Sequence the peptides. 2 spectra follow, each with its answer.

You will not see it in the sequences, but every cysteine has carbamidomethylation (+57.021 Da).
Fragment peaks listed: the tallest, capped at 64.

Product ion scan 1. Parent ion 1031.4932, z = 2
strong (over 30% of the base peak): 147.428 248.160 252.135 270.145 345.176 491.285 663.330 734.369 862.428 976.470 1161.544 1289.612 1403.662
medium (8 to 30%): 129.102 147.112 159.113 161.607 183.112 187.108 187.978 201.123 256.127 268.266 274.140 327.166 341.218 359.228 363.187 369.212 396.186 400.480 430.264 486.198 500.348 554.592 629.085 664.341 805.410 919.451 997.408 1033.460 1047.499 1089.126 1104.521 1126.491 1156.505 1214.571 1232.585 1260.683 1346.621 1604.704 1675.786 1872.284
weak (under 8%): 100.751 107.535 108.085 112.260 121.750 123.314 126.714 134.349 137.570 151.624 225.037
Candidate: LSSVASNGGGAGGAGGGAAGDKDTK
Certainty: 99%
Could also be: none
Labelled peaks:
270.145 → b(3)-H2O
491.285 → y(4)
248.160 → y(2)
734.369 → y(7)
976.470 → y(11)
663.330 → y(6)
1161.544 → y(14)
1403.662 → y(18)
862.428 → y(9)
345.176 → y(3)-H2O
1289.612 → y(16)
1104.521 → y(13)
129.102 → y(1)-H2O
919.451 → y(10)
256.127 → int SSV-H2O
1675.786 → y(21)
369.212 → b(4)-H2O
187.108 → int SV
1346.621 → y(17)
159.113 → int SV-CO
1047.499 → y(12)
201.123 → b(2)
805.410 → y(8)
1604.704 → y(20)
183.112 → b(2)-H2O
274.140 → int SSV
1232.585 → y(15)
363.187 → y(3)
1214.571 → y(15)-H2O
1126.491 → b(15)-NH3
147.112 → y(1)

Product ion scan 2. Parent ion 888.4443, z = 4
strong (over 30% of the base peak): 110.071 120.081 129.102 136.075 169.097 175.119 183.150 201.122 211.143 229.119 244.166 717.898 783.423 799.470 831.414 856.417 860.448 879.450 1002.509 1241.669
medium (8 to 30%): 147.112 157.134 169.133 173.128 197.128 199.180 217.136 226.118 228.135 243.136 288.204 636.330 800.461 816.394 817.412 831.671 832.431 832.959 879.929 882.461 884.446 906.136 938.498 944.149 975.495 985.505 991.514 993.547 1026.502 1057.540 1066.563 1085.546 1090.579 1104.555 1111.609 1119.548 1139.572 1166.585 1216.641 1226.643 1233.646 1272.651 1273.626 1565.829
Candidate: LDSGADYLHLDVMDGHFVPNITFGHPVVESLR
Certainty: 90%
Could also be: none
Labelled peaks:
799.470 → y(7)
783.423 → y(14)++
110.071 → H immonium
120.081 → F immonium
136.075 → Y immonium
201.122 → a(2)
175.119 → y(1)
1241.669 → y(11)
860.448 → y(23)+++
831.414 → y(30)++++
229.119 → b(2)
832.959 → y(15)++
1057.540 → a(10)
906.136 → y(24)+++
831.671 → y(30)++++ 13C
1565.829 → y(14)
1085.546 → b(10)
993.547 → y(9)
288.204 → y(2)

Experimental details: MS/MS fragmentation: HCD. Source: synthetic peptides.